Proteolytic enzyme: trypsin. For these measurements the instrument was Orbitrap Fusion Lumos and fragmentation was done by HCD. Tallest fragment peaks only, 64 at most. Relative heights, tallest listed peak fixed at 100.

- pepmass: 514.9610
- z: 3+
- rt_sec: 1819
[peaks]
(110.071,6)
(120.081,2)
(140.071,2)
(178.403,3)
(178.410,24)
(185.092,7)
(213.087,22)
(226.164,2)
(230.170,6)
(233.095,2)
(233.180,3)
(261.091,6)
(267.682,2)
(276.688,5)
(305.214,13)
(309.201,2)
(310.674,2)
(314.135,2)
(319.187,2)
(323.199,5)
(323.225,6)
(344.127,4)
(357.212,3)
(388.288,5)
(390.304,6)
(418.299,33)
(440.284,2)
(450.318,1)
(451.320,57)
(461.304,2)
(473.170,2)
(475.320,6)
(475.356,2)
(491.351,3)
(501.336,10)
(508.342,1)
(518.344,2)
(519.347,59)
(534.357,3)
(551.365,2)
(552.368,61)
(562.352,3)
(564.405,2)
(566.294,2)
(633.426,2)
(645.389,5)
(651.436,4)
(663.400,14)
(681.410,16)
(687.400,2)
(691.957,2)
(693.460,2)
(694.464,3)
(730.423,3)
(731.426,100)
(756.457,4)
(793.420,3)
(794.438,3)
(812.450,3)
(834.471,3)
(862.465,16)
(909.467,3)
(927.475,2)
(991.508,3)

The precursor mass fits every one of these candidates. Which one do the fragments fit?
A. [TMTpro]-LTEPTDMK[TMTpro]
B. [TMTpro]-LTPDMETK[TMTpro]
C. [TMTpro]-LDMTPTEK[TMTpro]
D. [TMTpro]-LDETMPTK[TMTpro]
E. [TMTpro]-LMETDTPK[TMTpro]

Answer: B
Compare the matched b and y ions: 4 for A, 12 for B, 5 for C, 6 for D and 3 for E.

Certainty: 0.99
Assigned peaks:
451.320  y(1) +K[TMTpro]
226.164  y(1)^2
552.368  y(2) +T
276.688  y(2)^2
681.410  y(3) +E
812.450  y(4) +M
927.475  y(5) +D
418.299  b(1) +[TMTpro]-L
519.347  b(2) +T
731.426  b(4) +PD
862.465  b(5) +M
991.508  b(6) +E
534.357  y(2)-H2O
267.682  y(2)-H2O^2
663.400  y(3)-H2O
794.438  y(4)-H2O
909.467  y(5)-H2O
501.336  b(2)-H2O
390.304  a(1)
491.351  a(2)
834.471  a(5)
185.092  internal PD-CO
213.087  internal PD
233.095  internal ME-CO
261.091  internal ME
314.135  internal TPD
344.127  internal PDM
473.170  internal PDME
305.214  cleaved tag